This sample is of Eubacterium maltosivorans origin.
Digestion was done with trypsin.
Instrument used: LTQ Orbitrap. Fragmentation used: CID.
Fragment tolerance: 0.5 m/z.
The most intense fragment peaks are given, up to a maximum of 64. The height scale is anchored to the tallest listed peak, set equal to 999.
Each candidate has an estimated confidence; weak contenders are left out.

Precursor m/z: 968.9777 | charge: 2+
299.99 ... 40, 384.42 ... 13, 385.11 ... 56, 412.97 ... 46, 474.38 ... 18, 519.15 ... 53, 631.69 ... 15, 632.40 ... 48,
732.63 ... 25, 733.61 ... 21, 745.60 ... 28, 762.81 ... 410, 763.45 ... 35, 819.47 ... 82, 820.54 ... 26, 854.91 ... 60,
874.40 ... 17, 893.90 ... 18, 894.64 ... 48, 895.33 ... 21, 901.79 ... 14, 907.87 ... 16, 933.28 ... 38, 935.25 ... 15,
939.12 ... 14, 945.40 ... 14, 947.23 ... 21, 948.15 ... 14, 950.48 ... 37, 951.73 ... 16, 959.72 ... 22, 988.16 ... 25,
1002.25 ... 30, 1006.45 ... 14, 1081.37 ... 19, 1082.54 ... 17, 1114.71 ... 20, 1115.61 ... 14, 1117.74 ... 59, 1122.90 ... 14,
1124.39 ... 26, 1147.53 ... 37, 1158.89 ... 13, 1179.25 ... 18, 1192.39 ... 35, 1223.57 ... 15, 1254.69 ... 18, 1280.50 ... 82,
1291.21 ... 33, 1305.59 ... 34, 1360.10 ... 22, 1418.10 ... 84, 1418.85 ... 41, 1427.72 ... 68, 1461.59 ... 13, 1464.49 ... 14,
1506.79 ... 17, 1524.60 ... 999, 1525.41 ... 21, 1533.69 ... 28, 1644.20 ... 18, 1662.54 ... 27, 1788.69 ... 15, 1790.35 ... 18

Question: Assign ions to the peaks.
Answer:
299.99,b3
385.11,a4
412.97,b4
519.15,y5
632.40,y6
762.81,y13²⁺
819.47,y14²⁺
933.28,y16²⁺
1002.25,y9
1192.39,b10
1280.50,y11
1305.59,b11
1418.85,b12
1427.72,y12
1524.60,y13
1525.41,y13 iso1
1533.69,b13
1662.54,b14

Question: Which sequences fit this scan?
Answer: ALDIPFYDQELIDEGAK - 99%

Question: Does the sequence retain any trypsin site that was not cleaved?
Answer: Zero missed sites.

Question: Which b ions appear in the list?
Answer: b3, b4, b10, b11, b12, b13 and b14.

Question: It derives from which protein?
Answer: Cytidylate kinase-like family protein (CPZ25_005995, A0A2A5T8T4), residues 27 to 43.

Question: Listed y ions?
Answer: y5, y6, y9, y11, y12, y13, y14 and y16.